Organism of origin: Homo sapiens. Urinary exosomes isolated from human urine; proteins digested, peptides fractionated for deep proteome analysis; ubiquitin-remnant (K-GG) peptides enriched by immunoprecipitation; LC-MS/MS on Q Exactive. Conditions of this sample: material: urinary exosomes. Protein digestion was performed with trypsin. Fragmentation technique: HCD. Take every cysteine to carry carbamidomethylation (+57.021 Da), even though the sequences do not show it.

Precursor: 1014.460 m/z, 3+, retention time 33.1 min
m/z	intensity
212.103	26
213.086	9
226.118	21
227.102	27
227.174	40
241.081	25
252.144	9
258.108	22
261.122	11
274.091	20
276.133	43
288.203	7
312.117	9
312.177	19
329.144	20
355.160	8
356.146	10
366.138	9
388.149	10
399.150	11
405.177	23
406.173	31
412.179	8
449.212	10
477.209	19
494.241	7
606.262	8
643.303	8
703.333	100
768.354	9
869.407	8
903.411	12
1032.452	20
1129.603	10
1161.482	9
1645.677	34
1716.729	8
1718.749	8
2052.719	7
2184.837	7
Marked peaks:
mz,ion
312.177,y2 +HR
703.333,y5 +PYM
903.411,y7 +AE
1032.452,y8 +E
1645.677,y13
1716.729,y14 +A
227.174,b2 +IL
212.103,int GPG
226.118,int PGA
258.108,int GAE
329.144,int QEA
355.160,int PGAE
356.146,int PEE
405.177,int FQE
412.179,int EAPN
ID: ILFQEAPNGPGAEAPEEEEEAEPYMHR as its M+1 isotope
Match probability: 85%
Mods: none
Monoisotopic mass: 3039.3556 Da
Matched intensity: 53%
Source protein: Serine/threonine-protein kinase TAO2 (TAOK2, Q9UL54)
Location: 315-341
Protein's organism: Homo sapiens
Neutral mass: 3040.358 Da (M+1 peak)